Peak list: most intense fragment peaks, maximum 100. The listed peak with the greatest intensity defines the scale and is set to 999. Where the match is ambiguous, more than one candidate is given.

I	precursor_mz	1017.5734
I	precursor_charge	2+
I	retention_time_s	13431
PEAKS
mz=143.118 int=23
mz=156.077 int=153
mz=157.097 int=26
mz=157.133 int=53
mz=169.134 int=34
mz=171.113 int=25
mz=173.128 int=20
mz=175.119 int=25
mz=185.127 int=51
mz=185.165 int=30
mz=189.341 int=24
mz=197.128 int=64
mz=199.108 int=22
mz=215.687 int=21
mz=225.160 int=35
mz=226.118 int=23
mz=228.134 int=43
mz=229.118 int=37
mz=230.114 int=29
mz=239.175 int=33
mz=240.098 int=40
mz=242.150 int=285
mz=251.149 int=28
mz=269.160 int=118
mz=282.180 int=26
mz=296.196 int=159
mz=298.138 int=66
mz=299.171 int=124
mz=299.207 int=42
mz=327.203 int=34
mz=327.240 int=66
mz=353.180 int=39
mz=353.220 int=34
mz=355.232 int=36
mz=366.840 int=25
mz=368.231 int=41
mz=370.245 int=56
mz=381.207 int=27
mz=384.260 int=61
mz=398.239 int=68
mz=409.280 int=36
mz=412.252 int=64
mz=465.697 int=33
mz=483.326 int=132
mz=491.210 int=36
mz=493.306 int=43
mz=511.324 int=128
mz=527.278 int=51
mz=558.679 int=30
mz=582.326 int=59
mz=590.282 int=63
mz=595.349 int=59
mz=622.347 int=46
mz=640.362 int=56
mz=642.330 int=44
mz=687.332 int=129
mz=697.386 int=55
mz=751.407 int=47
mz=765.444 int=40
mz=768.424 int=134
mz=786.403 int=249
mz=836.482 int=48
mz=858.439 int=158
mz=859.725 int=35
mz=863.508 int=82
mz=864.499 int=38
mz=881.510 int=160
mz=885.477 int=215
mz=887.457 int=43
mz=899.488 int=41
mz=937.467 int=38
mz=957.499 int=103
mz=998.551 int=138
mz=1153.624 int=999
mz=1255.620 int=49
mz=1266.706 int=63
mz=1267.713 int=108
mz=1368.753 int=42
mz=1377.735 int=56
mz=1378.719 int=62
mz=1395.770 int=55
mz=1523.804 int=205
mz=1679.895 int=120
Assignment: ALGLGVEQLPVVFEDVVLH
Probability correct: 99%
Modified residues: none
Molecular formula: C95H152N22O27
Calculated monoisotopic mass: 2033.1197 Da
Neutral mass: 2033.132 Da
Assigned peaks: 143.118 internal LG-CO; 156.077 y1; 157.097 internal GV; 157.133 a2; 169.134 internal PV-CO; 171.113 internal LG; 185.127 b2; 197.128 internal PV; 228.134 internal GLG; 229.118 internal VE; 242.150 b3; 251.149 y2-H2O; 269.160 y2; 296.196 internal PVV; 327.203 internal GLGV; 327.240 a4; 355.232 b4; 368.231 y3; 384.260 a5; 409.280 internal LPVV; 412.252 b5; 483.326 a6; 491.210 internal VFED; 493.306 b6-H2O; 511.324 b6; 582.326 y5; 622.347 b7-H2O; 640.362 b7; 687.332 internal PVVFED; 751.407 b8-NH3; 768.424 b8; 858.439 y7; 863.508 b9-H2O; 881.510 b9; 957.499 y8; 1153.624 y10; 1266.706 y11; 1377.735 y12-NH3; 1523.804 y13; 1679.895 y15

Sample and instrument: Organism(s): Homo sapiens. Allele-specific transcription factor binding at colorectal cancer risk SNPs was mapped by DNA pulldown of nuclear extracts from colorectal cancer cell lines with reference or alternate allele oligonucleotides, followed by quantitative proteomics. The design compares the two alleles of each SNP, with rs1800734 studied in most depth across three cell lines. Experimental condition: strain: LoVo. The fragments were produced by HCD.